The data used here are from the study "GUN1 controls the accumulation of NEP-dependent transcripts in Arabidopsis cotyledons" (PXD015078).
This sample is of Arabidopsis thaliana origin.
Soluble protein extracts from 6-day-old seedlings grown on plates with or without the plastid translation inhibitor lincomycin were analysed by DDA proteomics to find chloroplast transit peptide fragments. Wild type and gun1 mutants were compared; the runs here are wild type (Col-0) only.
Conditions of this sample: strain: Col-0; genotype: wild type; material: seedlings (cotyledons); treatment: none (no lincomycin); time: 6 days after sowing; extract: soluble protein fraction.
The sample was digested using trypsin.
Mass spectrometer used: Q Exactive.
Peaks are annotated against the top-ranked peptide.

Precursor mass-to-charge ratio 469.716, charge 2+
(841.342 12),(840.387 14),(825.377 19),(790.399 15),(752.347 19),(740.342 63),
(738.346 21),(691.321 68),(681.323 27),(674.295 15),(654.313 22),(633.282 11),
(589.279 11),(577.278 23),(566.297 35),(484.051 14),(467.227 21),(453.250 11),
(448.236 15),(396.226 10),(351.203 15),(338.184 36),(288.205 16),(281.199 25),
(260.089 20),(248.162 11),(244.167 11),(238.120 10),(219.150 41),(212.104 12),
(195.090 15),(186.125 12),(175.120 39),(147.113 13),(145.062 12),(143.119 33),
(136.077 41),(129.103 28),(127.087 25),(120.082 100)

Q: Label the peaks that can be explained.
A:
m/z 175.120: y_1
m/z 338.184: y_2
m/z 467.227: y_3
m/z 566.297: y_4
m/z 681.323: y_5
m/z 738.346: y_6
m/z 825.377: y_7
m/z 260.089: int. SGD
m/z 136.077: Imm-Y

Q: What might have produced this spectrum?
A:
- (ac)-ASGDVEYR	0.99

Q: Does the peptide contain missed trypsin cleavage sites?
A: Count: 0.